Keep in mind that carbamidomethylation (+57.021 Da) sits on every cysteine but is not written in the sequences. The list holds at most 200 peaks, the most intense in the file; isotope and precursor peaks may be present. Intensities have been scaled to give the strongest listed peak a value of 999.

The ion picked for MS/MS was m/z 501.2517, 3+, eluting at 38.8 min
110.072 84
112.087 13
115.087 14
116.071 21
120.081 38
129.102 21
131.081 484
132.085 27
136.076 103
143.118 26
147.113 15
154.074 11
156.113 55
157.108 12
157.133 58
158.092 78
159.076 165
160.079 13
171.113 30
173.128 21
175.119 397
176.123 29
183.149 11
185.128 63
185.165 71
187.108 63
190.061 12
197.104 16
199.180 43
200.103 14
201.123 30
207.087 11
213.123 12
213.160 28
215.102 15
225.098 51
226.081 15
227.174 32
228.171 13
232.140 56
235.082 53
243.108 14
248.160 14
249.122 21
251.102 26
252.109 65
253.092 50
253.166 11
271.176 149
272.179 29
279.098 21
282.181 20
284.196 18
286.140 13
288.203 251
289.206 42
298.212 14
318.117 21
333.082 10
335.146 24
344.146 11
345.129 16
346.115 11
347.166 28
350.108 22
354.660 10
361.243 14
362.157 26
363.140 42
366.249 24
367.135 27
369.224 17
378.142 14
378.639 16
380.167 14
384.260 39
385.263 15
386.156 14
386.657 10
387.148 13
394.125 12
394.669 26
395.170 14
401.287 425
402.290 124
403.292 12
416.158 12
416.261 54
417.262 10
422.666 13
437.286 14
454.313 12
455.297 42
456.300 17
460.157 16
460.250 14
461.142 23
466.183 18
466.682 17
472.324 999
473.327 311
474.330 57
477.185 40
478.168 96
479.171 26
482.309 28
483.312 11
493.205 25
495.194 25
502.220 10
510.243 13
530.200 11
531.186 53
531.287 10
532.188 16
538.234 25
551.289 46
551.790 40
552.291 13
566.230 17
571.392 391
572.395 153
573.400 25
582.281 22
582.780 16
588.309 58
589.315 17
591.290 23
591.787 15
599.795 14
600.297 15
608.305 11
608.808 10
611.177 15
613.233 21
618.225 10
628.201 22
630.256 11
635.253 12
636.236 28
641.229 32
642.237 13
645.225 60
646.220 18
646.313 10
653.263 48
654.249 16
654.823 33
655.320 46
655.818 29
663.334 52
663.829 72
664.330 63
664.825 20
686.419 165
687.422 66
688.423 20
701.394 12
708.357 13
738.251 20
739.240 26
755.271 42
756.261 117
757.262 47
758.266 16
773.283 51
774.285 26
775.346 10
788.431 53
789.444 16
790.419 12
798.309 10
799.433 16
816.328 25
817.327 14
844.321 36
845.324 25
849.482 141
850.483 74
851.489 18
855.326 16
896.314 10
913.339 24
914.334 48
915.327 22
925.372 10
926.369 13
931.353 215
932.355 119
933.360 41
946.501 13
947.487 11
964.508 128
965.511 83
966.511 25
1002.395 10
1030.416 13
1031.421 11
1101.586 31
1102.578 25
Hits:
1. SAQNHDYDVALLR (prob. 0.99)
Mods: none | Chemical formula: C64H100N20O22 | Bond coverage: 11 of 12 | Protein: Transmembrane protease serine 5 (TMPRSS5, Q9H3S3) | Residues: 301-313 | Residues whose order the peaks leave open: S1-A2
Fragment matches: {"472.32": "y4", "131.08": "a2", "401.29": "y3", "175.12": "y1", "571.39": "y5", "473.33": "y4 iso1", "288.20": "y2", "931.35": "b8", "159.08": "b2", "686.42": "y6", "572.40": "y5 iso1", "271.18": "y2-NH3", "849.48": "y7", "964.51": "y8", "402.29": "y3 iso1", "932.36": "b8 iso1", "136.08": "immonium Y", "110.07": "immonium H", "965.51": "y8 iso1", "158.09": "y1-NH3", "850.48": "y7 iso1", "663.83": "y11-NH3++", "687.42": "y6 iso1", "252.11": "internal-NH", "185.13": "internal-AL", "187.11": "internal-DV-CO", "664.33": "y11-NH3++ iso1", "157.13": "internal-AL-CO", "474.33": "y4 iso2", "531.19": "internal-HDYD", "663.33": "y11-H2O++", "225.10": "internal-HD-CO", "253.09": "internal-HD", "914.33": "b8-NH3", "653.26": "b6", "551.29": "y9++", "199.18": "internal-LL-CO", "289.21": "y2 iso1", "455.30": "y4-NH3", "933.36": "b8 iso2", "551.79": "y9++ iso1", "384.26": "y3-NH3", "227.17": "internal-LL", "171.11": "internal-VA", "272.18": "y2-NH3 iso1", "176.12": "y1 iso1", "636.24": "b6-NH3", "367.14": "internal-NHD", "132.09": "a2 iso1", "143.12": "internal-VA-CO", "251.10": "internal-DY-CO", "538.23": "b5", "966.51": "y8 iso2", "495.19": "internal-QNHD", "816.33": "b7", "573.40": "y5 iso2", "913.34": "b8-H2O", "279.10": "internal-DY", "688.42": "y6 iso2", "851.49": "y7 iso2", "284.20": "internal-VAL", "466.18": "b8++", "466.68": "b8++ iso1", "456.30": "y4-NH3 iso1", "532.19": "internal-HDYD iso1", "215.10": "internal-DV", "600.30": "y10-NH3++ iso1", "385.26": "y3-NH3 iso1", "817.33": "b7 iso1", "298.21": "internal-ALL", "380.17": "internal-QNH", "599.80": "y10-NH3++", "243.11": "internal-QN", "200.10": "internal-AQ", "552.29": "y9++ iso2", "112.09": "immonium R-NH3", "1030.42": "b9", "286.14": "internal-DVA", "510.24": "a5", "160.08": "b2 iso1", "946.50": "y8-H2O", "416.16": "internal-HDY", "157.11": "y1-H2O", "635.25": "b6-H2O", "454.31": "y4-H2O", "403.29": "y3 iso2", "394.13": "internal-DYD", "947.49": "y8-NH3", "530.20": "internal-NHDY", "1031.42": "b9 iso1", "608.31": "y10++", "798.31": "b7-H2O", "608.81": "y10++ iso1"}

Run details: The sample originates from Homo sapiens. Fragmentation by HCD.